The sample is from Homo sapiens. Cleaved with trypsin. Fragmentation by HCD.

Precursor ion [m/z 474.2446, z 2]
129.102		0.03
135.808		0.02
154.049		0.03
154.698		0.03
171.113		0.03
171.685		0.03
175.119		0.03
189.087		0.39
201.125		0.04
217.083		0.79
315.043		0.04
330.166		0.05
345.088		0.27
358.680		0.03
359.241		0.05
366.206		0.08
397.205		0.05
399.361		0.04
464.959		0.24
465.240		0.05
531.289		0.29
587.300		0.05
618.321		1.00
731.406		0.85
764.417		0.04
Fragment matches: nothing assigned
Proposed sequence: not identified